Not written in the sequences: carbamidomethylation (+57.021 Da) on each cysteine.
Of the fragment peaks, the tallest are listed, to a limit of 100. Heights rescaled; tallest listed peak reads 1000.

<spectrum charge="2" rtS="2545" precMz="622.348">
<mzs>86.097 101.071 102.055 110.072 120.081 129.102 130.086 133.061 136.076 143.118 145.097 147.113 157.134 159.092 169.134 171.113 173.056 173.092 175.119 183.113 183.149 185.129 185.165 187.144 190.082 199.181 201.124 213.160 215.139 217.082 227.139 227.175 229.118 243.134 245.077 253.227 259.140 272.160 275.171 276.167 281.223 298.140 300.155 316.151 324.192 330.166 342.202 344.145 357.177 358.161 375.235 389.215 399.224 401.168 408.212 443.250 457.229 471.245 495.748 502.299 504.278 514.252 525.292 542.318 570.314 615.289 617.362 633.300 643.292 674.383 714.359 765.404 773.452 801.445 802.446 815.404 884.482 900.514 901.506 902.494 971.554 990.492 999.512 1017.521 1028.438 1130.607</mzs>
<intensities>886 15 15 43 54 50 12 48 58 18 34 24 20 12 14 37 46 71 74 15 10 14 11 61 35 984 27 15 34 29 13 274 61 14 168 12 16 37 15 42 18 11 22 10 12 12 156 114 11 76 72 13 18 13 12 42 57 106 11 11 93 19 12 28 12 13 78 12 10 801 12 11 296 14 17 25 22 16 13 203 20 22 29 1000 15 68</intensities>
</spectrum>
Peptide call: LIDEVGLEVTR
Confidence: almost certain
Could also be: n/a
Molecular formula: C54H94N14O19 | Theoretical neutral mass: 1242.6820 Da | Cleavages seen: 10 of 10 | Observed mass: 1242.681 Da | Order taken from the database: none
Ion assignments:
175.119 → y(1)
276.167 → y(2)
375.235 → y(3)
504.278 → y(4)
617.362 → y(5)
674.383 → y(6)
773.452 → y(7)
902.494 → y(8)
1017.521 → y(9)
1130.607 → y(10)
227.175 → b(2)
342.202 → b(3)
471.245 → b(4)
570.314 → b(5)
259.140 → y(2)-NH3
884.482 → y(8)-H2O
999.512 → y(9)-H2O
324.192 → b(3)-H2O
199.181 → a(2)
443.250 → a(4)
542.318 → a(5)
143.118 → int. GL-CO
171.113 → int. GL
183.113 → int. VT-H2O
201.124 → int. VT
215.139 → int. LE-CO
217.082 → int. DE-CO
229.118 → int. ID
243.134 → int. LE
245.077 → int. DE
300.155 → int. GLE
330.166 → int. EVT
344.145 → int. DEV
358.161 → int. IDE
399.224 → int. EVGL
401.168 → int. DEVG
457.229 → int. IDEV
86.097 → immonium L/I
102.055 → immonium E

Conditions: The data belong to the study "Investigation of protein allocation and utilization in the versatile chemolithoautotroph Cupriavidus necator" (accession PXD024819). Taxon: Cupriavidus necator H16. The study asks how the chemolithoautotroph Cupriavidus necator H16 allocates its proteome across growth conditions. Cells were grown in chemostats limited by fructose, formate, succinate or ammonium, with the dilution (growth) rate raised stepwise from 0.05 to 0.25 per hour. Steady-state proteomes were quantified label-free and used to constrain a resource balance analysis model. Recorded for this sample: strain: H16 (DSM 428); genome: GCA_000009285.2; material: whole cells; setting: chemostat steady state; medium: minimal medium, ammonium limitation (fructose carbon source); dilution rate: 0.20 per hour. The protease used was trypsin. Spectra from Q Exactive HF, fragmentation method HCD.